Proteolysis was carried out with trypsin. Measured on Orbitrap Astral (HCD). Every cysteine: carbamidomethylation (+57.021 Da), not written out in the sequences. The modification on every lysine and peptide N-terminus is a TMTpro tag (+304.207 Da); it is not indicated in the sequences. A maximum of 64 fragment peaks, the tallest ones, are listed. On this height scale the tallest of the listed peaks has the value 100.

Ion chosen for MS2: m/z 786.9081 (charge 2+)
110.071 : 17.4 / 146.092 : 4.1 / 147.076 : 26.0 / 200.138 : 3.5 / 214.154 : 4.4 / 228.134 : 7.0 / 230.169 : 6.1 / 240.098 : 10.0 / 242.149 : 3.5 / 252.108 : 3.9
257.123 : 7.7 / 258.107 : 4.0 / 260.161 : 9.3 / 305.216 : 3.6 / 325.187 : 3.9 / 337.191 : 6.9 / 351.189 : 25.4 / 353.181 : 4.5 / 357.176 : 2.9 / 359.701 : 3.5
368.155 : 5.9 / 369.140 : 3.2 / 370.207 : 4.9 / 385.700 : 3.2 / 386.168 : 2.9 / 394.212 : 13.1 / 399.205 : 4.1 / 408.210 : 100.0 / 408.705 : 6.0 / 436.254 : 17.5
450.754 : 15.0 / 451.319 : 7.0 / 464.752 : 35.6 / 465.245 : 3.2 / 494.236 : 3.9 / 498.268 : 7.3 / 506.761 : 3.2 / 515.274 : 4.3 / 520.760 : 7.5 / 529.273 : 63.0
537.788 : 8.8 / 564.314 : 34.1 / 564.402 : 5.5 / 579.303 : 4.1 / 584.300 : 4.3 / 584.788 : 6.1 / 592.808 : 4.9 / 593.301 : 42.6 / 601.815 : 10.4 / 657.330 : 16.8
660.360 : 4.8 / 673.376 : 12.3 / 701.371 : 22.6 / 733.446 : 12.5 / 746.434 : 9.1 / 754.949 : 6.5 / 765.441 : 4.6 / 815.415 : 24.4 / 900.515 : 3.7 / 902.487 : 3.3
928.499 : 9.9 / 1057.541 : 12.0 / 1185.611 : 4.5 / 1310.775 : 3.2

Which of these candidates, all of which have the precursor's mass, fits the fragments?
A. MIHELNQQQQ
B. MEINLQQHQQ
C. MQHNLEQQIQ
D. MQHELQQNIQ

Select C (MQHNLEQQIQ). Tally of matched b and y ions: 2 for A, 2 for B, 13 for C and 6 for D.

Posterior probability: 99%
Assignments: {"imm. H": 110.071, "y1": 147.076, "int(NL-CO)": 200.138, "int(NL)": 228.134, "int(EQ-H2O)": 240.098, "y2-H2O": 242.149, "int(HN)": 252.108, "int(QQ)": 257.123, "int(EQ)": 258.107, "y2": 260.161, "intact tag": 305.216, "int(NLE)": 357.176, "int(EQQ-H2O)": 368.155, "y3-H2O": 370.207, "int(EQQ)": 386.168, "b1": 436.254, "b5²⁺": 464.752, "int(HNLE)": 494.236, "y4-H2O": 498.268, "b6-NH3²⁺": 520.760, "b6²⁺": 529.273, "b2": 564.314, "b7-H2O²⁺": 584.300, "b7-NH3²⁺": 584.788, "b7²⁺": 593.301, "b8²⁺": 657.330, "a3": 673.376, "b3": 701.371, "b4": 815.415, "b5": 928.499, "b6": 1057.541, "b7": 1185.611}